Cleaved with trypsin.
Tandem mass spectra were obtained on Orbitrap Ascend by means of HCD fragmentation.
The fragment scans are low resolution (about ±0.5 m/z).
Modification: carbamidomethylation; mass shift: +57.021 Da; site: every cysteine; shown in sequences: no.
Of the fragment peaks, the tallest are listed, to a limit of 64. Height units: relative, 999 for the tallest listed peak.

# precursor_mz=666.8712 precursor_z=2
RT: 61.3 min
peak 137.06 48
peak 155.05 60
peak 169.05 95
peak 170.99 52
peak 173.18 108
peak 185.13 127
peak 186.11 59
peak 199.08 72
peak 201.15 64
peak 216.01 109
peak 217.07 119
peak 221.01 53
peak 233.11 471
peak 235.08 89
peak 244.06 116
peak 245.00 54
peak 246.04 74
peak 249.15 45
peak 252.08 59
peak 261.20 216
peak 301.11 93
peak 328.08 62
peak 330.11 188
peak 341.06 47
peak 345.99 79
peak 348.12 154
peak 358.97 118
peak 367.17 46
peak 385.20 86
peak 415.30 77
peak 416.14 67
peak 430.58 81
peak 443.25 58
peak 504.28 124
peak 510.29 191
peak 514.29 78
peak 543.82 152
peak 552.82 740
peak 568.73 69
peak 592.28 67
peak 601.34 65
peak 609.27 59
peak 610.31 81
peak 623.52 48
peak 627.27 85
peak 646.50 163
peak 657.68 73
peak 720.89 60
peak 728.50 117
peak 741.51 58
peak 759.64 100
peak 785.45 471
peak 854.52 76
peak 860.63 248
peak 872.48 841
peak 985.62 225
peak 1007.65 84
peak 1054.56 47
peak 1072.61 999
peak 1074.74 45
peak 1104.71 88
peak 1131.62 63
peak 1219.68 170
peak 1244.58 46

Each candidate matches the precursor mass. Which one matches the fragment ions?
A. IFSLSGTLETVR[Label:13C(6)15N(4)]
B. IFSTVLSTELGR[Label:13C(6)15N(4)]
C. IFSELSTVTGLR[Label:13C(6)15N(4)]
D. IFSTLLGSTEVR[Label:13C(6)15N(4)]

Answer: A
The b and y ion matches total 13 for A, 9 for B, 7 for C and 11 for D.

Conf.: 0.99
Marked peaks: 185.13 (y1), 233.11 (a2), 261.20 (b2), 330.11 (b3-H2O), 348.12 (b3), 367.17 (y3-H2O), 385.20 (y3), 443.25 (b4-H2O), 514.29 (y4), 601.34 (y11-H2O(2+)), 610.31 (y11(2+) or y5-NH3), 627.27 (y5), 728.50 (y6), 785.45 (y7), 854.52 (y8-H2O), 872.48 (y8), 985.62 (y9), 1054.56 (y10-H2O), 1072.61 (y10), 1131.62 (b11-NH3), 1219.68 (y11)